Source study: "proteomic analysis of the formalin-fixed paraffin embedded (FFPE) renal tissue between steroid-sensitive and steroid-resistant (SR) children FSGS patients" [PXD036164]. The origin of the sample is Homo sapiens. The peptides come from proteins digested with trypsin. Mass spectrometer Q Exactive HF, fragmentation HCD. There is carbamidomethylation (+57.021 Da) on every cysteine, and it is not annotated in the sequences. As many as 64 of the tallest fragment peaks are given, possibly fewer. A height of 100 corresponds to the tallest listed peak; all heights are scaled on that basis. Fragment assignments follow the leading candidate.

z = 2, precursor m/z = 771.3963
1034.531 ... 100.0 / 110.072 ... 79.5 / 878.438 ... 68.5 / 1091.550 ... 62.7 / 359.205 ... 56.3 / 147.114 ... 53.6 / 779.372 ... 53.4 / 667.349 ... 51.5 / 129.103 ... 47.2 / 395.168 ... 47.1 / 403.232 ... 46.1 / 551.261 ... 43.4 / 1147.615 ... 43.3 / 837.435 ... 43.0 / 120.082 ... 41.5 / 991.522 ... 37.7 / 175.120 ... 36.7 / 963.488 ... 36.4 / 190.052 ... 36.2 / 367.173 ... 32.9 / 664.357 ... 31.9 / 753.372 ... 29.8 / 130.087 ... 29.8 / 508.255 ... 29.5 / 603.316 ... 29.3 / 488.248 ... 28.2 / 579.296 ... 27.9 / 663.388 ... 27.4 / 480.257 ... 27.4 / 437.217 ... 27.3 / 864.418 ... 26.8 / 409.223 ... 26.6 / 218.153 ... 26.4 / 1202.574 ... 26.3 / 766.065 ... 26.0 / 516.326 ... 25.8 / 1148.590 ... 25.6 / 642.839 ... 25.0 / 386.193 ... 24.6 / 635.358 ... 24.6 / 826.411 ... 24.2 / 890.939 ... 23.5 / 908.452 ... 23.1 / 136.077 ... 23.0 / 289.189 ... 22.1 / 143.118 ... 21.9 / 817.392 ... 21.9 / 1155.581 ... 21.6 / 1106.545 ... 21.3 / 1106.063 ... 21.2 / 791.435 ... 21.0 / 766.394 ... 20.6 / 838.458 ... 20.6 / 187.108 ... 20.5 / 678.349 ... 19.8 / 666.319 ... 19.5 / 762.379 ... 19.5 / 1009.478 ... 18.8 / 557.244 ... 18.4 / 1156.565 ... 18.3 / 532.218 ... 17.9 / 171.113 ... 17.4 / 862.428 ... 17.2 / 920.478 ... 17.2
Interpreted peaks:
- Imm-H, 110.072
- Imm-F, 120.082
- y1, 175.120
- a4, 367.173
- b4, 395.168
- a5, 480.257
- b5, 508.255
- b6, 579.296
- y5, 635.358
- y11(2+), 642.839
- b7, 678.349
- p-H2O(2+), 762.379
- y7, 864.418
- y8, 963.488
- y9, 1034.531
- y10, 1147.615
Putative peptide: GEAHLAVNDFELAR (prob. 0.99)
Modified residues: none | Formula: C67H104N20O22 | Theoretical neutral mass: 1540.7634 Da | Error: +9.5 ppm | Share of listed intensity explained: 30% | Backbone bonds with an ion: 7 of 13 | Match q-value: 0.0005 | Protein match: Peptidyl-prolyl cis-trans isomerase FKBP4 (FKBP4, Q02790) | Position in protein: 360-373 | Measured neutral mass: 1540.778 Da | Order not shown by the fragments: G1-A3, N8-D9, F10-A13